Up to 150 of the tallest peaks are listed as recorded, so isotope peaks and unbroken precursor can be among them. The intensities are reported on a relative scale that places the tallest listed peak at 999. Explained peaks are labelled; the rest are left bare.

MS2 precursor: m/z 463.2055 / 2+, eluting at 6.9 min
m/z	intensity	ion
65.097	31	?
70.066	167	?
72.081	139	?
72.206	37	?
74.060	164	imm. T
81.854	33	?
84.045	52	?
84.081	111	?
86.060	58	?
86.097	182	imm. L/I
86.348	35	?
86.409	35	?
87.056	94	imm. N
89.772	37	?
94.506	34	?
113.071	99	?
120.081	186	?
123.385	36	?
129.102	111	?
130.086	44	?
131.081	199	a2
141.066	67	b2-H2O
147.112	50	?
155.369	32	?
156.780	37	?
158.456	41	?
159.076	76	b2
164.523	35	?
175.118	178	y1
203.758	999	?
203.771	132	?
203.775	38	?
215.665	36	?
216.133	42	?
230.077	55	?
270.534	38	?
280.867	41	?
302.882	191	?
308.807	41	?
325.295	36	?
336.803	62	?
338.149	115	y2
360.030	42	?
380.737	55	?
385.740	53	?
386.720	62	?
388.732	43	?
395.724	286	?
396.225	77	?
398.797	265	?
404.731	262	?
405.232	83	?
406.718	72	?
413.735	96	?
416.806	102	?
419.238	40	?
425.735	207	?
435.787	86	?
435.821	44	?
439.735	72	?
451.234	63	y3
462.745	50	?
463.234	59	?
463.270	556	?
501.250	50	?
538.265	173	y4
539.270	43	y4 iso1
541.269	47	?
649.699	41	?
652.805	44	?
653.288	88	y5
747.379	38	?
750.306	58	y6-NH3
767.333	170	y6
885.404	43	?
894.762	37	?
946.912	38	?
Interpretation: GTNDSLM[+31.9898]R
Confidence: highly likely, 90%
Also possible: none in contention
Molecular formula: C34H60N12O16S | Calculated monoisotopic mass: 924.3971 Da | Precursor mass error: -0.7 ppm | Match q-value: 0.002 | Residues whose order the peaks leave open: G1-T2

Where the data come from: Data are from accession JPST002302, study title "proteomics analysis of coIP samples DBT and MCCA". Taxon: Mus musculus. Sample details: treatment: IgG control pull-down. The enzyme used for digestion was trypsin. Instrument used: Q Exactive. Fragmentation used: HCD.